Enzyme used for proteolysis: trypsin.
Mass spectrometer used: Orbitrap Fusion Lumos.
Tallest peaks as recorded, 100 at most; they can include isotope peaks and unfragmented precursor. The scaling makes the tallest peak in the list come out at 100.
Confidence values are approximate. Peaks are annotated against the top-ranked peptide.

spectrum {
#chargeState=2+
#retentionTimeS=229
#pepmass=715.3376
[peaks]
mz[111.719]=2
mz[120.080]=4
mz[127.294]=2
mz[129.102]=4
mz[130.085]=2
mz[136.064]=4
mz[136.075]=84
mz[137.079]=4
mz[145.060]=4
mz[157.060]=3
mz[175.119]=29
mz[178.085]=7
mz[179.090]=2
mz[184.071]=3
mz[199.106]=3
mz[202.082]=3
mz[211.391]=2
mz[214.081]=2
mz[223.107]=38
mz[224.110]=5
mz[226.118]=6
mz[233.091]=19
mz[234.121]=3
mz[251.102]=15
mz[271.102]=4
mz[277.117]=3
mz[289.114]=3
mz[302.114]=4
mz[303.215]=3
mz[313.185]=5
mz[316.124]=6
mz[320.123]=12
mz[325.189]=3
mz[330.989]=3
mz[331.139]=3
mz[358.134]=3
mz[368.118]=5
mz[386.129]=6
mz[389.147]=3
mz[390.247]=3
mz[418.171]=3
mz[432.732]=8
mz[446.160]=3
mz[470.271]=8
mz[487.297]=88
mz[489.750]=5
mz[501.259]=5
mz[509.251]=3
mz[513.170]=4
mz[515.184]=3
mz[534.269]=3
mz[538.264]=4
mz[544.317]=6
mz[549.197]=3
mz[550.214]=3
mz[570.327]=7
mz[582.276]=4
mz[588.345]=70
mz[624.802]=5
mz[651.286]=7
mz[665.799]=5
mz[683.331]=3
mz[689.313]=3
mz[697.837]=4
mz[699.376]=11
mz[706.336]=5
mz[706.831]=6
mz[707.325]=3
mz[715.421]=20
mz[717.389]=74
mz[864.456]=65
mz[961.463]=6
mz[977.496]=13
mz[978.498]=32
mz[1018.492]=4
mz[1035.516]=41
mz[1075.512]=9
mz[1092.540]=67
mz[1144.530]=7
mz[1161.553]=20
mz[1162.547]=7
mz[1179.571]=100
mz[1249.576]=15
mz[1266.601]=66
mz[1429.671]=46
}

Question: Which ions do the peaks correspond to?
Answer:
120.08	Imm-F
136.08	Imm-Y
137.08	Imm-Y isotope
145.06	int(SG)
175.12	y1
184.07	int(SGG-H2O)
199.11	int(TP)
202.08	int(SGG)
223.11	a2
224.11	a2 isotope
233.09	b2-H2O
251.10	b2
277.12	int(FE)
289.11	int(SSGG)
303.22	y2
313.19	int(PSK)
316.12	int(SGGN)
320.12	b3-H2O
390.25	y3
432.73	y7^2
470.27	y4-NH3
487.30	y4
489.75	y8^2
538.26	y10-NH3^2
549.20	b6-NH3
588.35	y5
624.80	y12-H2O^2
699.38	y6-H2O
706.34	precursor-H2O^2
706.83	precursor-NH3^2
717.39	y6
864.46	y7
961.46	y8-NH3
978.50	y8
1018.49	y9-NH3
1035.52	y9
1075.51	y10-NH3
1092.54	y10
1161.55	y11-H2O
1162.55	y11-H2O isotope
1179.57	y11
1249.58	y12-NH3
1266.60	y12
1429.67	precursor

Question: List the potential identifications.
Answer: YSSGGNFETPSKR - 99%